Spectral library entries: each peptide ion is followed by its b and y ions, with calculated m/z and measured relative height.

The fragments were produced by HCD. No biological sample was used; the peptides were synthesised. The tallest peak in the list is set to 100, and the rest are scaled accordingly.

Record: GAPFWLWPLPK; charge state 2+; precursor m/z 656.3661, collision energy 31
> 129.066 5 b(2)
> 147.113 16 y(1)
> 226.119 15 b(3)
> 244.166 100 y(2)
> 357.250 7 y(3)
> 373.187 5 b(4)
> 454.302 82 y(4)
> 543.810 3 y(8)(2+)
> 559.266 9 b(5)
> 592.337 41 y(9)(2+)
> 640.382 70 y(5)
> 753.466 53 y(6)
> 858.430 6 b(7)
> 939.545 100 y(7)
> 1086.614 40 y(8)
> 1183.666 10 y(9)

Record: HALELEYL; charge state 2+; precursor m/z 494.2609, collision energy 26
> 132.102 29 y(1)
> 209.103 5 b(2)
> 226.119 1 b(4)(2+)
> 282.661 1 b(5)(2+)
> 295.165 42 y(2)
> 322.187 4 b(3)
> 347.182 3 b(6)(2+)
> 424.208 1 y(3)
> 428.714 1 b(7)(2+)
> 451.230 12 b(4)
> 564.314 17 b(5)
> 693.357 100 b(6)
> 856.420 32 b(7)

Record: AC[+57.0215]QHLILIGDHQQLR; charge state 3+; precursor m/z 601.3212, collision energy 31
> 175.119 60 y(1)
> 232.075 37 b(2)
> 249.100 25 b(4)(2+)
> 288.203 8 y(2)
> 341.193 66 y(5)(2+)
> 362.184 10 b(6)(2+)
> 398.707 6 y(6)(2+)
> 416.262 26 y(3)
> 427.217 37 y(7)(2+)
> 483.759 32 y(8)(2+)
> 497.193 26 b(4)
> 540.301 37 y(9)(2+)
> 544.320 57 y(4)
> 596.844 39 y(10)(2+)
> 610.277 41 b(5)
> 653.385 50 y(11)(2+)
> 681.379 47 y(5)
> 721.915 75 y(12)(2+)
> 723.361 49 b(6)
> 785.944 23 y(13)(2+)
> 836.445 55 b(7)
> 853.427 100 y(7)
> 966.512 46 y(8)
> 1079.596 32 y(9)
> 1192.680 24 y(10)

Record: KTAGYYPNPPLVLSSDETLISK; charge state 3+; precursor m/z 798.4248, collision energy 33
> 147.113 13 y(1)
> 230.150 2 b(2)
> 234.145 57 y(2)
> 301.187 2 b(3)
> 342.671 1 b(6)(2+)
> 347.229 30 y(3)
> 358.208 3 b(4)
> 391.198 7 b(7)(2+)
> 448.219 16 b(8)(2+)
> 460.313 15 y(4)
> 496.745 26 b(9)(2+)
> 521.272 34 b(5)
> 545.272 25 b(10)(2+)
> 546.793 1 y(10)(2+)
> 561.361 14 y(5)
> 601.814 11 b(11)(2+)
> 651.348 6 b(12)(2+)
> 684.335 59 b(6)
> 690.403 11 y(6)
> 701.395 5 y(13)(2+)
> 707.890 1 b(13)(2+)
> 749.922 69 y(14)(2+)
> 781.388 7 b(7)
> 805.430 11 y(7)
> 852.436 1 b(16)(2+)
> 855.470 1 y(16)(2+)
> 892.462 23 y(8)
> 895.431 100 b(8)
> 937.001 1 y(17)(2+)
> 979.494 50 y(9)
> 992.484 4 b(9)
> 1092.578 31 y(10)
> 1191.647 14 y(11)
> 1202.620 11 b(11)
> 1301.689 4 b(12)
> 1304.731 2 y(12)
> 1401.784 1 y(13)

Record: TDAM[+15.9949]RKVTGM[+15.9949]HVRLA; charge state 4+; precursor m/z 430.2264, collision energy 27
> 217.082 28 b(2)
> 288.119 2 b(3)
> 298.187 12 y(5)(2+)
> 333.852 1 y(9)(3+)
> 359.240 21 y(3)
> 371.705 3 y(6)(2+)
> 375.179 2 b(10)(3+)
> 400.216 3 y(7)(2+)
> 420.866 7 b(11)(3+)
> 428.584 4 y(11)(3+)
> 450.740 17 y(8)(2+)
> 458.309 30 y(4)
> 477.595 9 y(12)(3+)
> 488.748 3 b(9)(2+)
> 500.274 8 y(9)(2+)
> 501.275 100 y(13)(3+)
> 505.922 3 b(13)(3+)
> 539.617 98 y(14)(3+)
> 562.265 2 b(10)(2+)
> 595.367 16 y(5)
> 630.795 6 b(11)(2+)

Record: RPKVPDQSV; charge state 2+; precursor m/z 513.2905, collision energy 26
> 118.086 7 y(1)
> 205.118 30 y(2)
> 254.161 24 b(2)
> 333.177 17 y(3)
> 347.206 22 b(6)(2+)
> 382.256 6 b(3)
> 411.235 66 b(7)(2+)
> 454.751 100 b(8)(2+)
> 481.325 79 b(4)
> 545.257 62 y(5)
> 578.377 2 b(5)
> 644.325 6 y(6)
> 693.404 44 b(6)
> 772.420 10 y(7)
> 821.463 35 b(7)
> 869.473 6 y(8)
> 908.495 5 b(8)

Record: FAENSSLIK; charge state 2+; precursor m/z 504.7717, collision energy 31
> 147.113 26 y(1)
> 219.113 57 b(2)
> 260.197 8 y(2)
> 348.155 7 b(3)
> 373.281 2 y(3)
> 431.237 4 y(8)(2+)
> 460.313 5 y(4)
> 462.198 2 b(4)
> 547.345 9 y(5)
> 661.388 32 y(6)
> 790.430 100 y(7)
> 861.468 47 y(8)

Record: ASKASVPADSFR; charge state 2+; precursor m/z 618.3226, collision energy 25
> 175.119 2 y(1)
> 287.171 11 b(3)
> 322.187 1 y(2)
> 358.208 18 b(4)
> 409.219 9 y(3)
> 445.241 8 b(5)
> 539.288 24 y(10)(2+)
> 544.309 37 b(6)
> 582.804 8 y(11)(2+)
> 692.336 100 y(6)
> 791.405 14 y(7)
> 827.426 4 b(9)
> 878.437 42 y(8)
> 949.474 43 y(9)